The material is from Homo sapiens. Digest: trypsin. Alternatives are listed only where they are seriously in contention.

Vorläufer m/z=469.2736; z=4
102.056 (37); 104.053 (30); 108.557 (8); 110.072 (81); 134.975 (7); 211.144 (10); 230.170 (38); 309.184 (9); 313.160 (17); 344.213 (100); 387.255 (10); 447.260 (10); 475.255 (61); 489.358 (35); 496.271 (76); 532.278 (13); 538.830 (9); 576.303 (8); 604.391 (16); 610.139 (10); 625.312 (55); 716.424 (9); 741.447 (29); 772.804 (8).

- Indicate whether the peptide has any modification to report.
  Yes: a TMT 6/10/11-plex tag on the N-terminus and a TMT 6/10/11-plex tag on K12.

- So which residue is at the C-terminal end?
  K (lysine).

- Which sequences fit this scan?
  {"[TMT6plex]-NMTPPLLHHDLK[TMT6plex]": 0.99}

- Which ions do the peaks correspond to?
  344.21 = b1 | 110.07 = immonium H | 475.26 = b2 | 230.17 = cleaved tag | 489.36 = y2 | 104.05 = immonium M | 741.45 = y4 | 604.39 = y3 | 447.26 = a2 | 211.14 = PL internal | 576.30 = b3

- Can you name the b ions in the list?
  b1, b2 and b3.

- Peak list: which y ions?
  y2, y3 and y4.

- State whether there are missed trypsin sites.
  None.